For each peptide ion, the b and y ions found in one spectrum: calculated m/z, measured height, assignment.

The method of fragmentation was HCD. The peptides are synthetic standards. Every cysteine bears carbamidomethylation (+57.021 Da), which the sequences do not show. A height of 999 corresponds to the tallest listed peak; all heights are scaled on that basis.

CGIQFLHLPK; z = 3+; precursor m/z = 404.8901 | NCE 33
147.113 572 y1
218.059 260 b2
244.166 999 y2
247.658 197 y4++
331.143 291 b3
357.250 332 y3
459.202 203 b4
494.309 173 y4
754.461 165 y6

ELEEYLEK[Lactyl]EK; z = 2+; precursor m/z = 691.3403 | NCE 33
147.113 458 y1
243.134 416 b2
276.155 165 y2
372.177 91 b3
441.234 29 y6++
476.271 762 y3
605.314 750 y4
664.282 81 b5
718.398 999 y5
881.461 807 y6
1010.504 646 y7
1139.547 699 y8

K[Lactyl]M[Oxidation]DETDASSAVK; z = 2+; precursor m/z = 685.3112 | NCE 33
147.113 200 y1
246.181 128 y2
317.218 82 y3
348.159 231 b2
404.250 125 y4
404.655 17 b6++
440.174 40 b7++
463.186 119 b3
483.690 10 b8++
491.282 133 y5
562.320 198 y6
585.253 19 y11++
592.228 71 b4
677.346 165 y7
693.276 21 b5
778.394 304 y8
808.303 96 b6
879.340 37 b7
907.437 196 y9
966.372 16 b8
1022.464 999 y10
1053.404 8 b9
1124.441 19 b10
1169.499 283 y11

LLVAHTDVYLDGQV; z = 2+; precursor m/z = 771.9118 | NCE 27
118.086 30 y1
227.175 200 b2
246.145 160 y2
303.166 170 y3
326.244 30 b3
418.193 110 y4
506.777 160 b9++
531.277 80 y5
534.340 90 b5
563.319 80 b10++
620.832 230 b11++
635.388 70 b6
649.343 60 b12++
694.341 90 y6
713.372 20 b13++
750.414 180 b7
849.483 709 b8
1012.546 999 b9
1125.630 639 b10
1240.657 400 b11
1297.679 200 b12
1316.648 30 y12
1425.737 40 b13

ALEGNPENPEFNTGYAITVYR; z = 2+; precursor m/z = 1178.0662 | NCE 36
175.119 130 y1
185.128 140 b2
314.171 40 b3
338.182 120 y2
371.193 10 b4
437.251 80 y3
485.235 50 b5
538.298 240 y4
651.382 110 y5
711.331 20 b7
722.420 160 y6
765.883 20 y13++
885.483 70 y7
942.504 240 y8
1043.552 160 y9
1157.595 280 y10
1304.663 340 y11
1433.706 110 y12
1530.759 999 y13
1644.802 160 y14
1773.844 40 y15
1870.897 140 y16

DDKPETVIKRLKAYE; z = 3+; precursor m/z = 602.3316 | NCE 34
148.060 210 y1
231.061 40 b2
311.124 140 y2
359.156 20 b3
382.161 20 y3
454.272 10 y7++
510.256 30 y4
510.814 20 y8++
560.348 80 y9++
585.251 20 b5
610.872 130 y10++
623.340 10 y5
675.393 70 y11++
686.299 20 b6
712.417 40 b12++
723.919 999 y12++
747.936 20 b13++
779.441 50 y6
785.368 10 b7
787.967 30 y13++
829.467 10 b14++
907.536 60 y7
1020.620 50 y8
1119.688 30 y9
1220.736 30 y10

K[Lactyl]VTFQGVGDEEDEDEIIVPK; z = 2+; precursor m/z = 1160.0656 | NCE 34
147.113 151 y1
244.166 999 y2
300.192 477 b2
343.234 267 y3
401.239 622 b3
456.318 83 y4
548.308 41 b4
569.402 55 y5
676.366 70 b5
698.445 49 y6
733.388 87 b6
832.456 97 b7
942.514 29 y8
1004.505 36 b9
1057.541 41 y9
1186.584 33 y10
1315.626 36 y11
1487.675 174 y13
1643.765 164 y15

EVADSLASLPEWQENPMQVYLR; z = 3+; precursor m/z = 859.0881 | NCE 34
175.119 486 y1
229.118 222 b2
288.203 136 y2
300.155 78 b3
415.182 40 b4
451.266 255 y3
453.747 83 y7++
502.214 62 b5
550.335 170 y4
615.298 61 b6
678.393 235 y5
686.336 35 b7
773.368 39 b8
809.434 132 y6
845.406 68 y13++
906.487 999 y7
1020.530 508 y8
1149.572 534 y9
1277.631 209 y10
1463.710 78 y11
1689.805 128 y13

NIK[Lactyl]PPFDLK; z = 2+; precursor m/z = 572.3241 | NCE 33
147.113 60 y1
228.134 85 b2
260.197 114 y2
310.176 4 y5++
358.703 17 y6++
375.224 33 y3
428.250 174 b3
458.761 47 y7++
522.292 23 y4
619.345 172 y5
716.398 999 y6
916.514 252 y7

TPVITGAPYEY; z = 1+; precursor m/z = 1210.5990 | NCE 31
199.108 130 b2
298.176 839 b3
311.124 100 y2
411.260 599 b4
474.187 100 y3
512.308 180 b5
569.329 240 b6
571.240 999 y4
640.366 490 b7
642.277 150 y5
800.346 40 y7
900.483 40 b9
913.430 50 y8
1029.525 40 b10